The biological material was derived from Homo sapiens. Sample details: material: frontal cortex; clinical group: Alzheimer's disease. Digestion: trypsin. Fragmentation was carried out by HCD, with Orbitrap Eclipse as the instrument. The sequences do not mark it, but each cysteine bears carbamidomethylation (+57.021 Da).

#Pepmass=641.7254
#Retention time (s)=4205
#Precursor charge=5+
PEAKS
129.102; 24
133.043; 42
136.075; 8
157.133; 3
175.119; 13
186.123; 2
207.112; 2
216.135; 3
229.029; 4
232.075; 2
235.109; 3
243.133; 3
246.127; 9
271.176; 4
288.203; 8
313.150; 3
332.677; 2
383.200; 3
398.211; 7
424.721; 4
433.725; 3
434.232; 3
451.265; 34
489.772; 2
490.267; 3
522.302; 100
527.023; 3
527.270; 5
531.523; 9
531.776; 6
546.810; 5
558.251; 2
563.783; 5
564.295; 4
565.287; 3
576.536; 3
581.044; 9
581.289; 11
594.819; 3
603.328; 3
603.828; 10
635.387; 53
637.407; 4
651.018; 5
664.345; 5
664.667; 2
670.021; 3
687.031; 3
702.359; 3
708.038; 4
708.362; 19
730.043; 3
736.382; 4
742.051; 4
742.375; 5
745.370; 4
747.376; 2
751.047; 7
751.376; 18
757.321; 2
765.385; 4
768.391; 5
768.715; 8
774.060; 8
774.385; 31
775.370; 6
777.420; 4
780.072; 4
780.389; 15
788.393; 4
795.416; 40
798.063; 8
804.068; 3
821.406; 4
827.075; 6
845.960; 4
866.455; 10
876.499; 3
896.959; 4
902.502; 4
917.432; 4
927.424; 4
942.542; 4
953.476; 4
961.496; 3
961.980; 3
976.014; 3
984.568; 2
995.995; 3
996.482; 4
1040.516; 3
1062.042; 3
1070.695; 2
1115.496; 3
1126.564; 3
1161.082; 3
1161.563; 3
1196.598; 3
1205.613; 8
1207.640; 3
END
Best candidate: N[Deamidated]SKPVHTTILNPHIHLM[Oxidation]GDESACIAYIR
Certainty: firm, 98%
Precursor mass error: +1.6 ppm | Bonds covered: 20 of 27 | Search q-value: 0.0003 | Protein: Calcium/calmodulin-dependent protein kinase type II subunit alpha (CAMK2A, Q9UQM7) | Location: 406-433 | Precursor neutral mass: 3203.591 Da | Order not shown by the fragments: N1-H6, P12-I14
Matched peaks:
immonium C(cam): 133.043
immonium Y: 136.075
y1: 175.119
int AY-CO: 207.112
int SK: 216.135
int AC: 232.075
int AY: 235.109
y2-NH3: 271.176
y2: 288.203
b3-H2O: 313.150
b6 2+: 332.677
b7 2+: 383.200
y6 2+: 398.211
b8-H2O 2+: 424.721
b8 2+: 433.725
y3-NH3: 434.232
y3: 451.265
b9 2+: 490.267
y4: 522.302
b10 2+: 546.810
b15 3+: 564.295
b11-H2O 2+: 594.819
b11 2+: 603.828
y5: 635.387
b17 3+: 651.018
b6: 664.345
b18 3+: 670.021
b19 3+: 708.362
b7-H2O: 747.376
b20 3+: 751.376
b7: 765.385
b14 2+: 777.420
b21 3+: 780.389
y6: 795.416
b22 3+: 804.068
b15 2+: 845.960
y7: 866.455
b16 2+: 902.502
y8: 953.476
b9-H2O: 961.496
b17 2+: 976.014
b18-NH3 2+: 995.995
b19 2+: 1062.042
b20 2+: 1126.564
b21-H2O 2+: 1161.082
b21-NH3 2+: 1161.563
b22-H2O 2+: 1196.598
b22 2+: 1205.613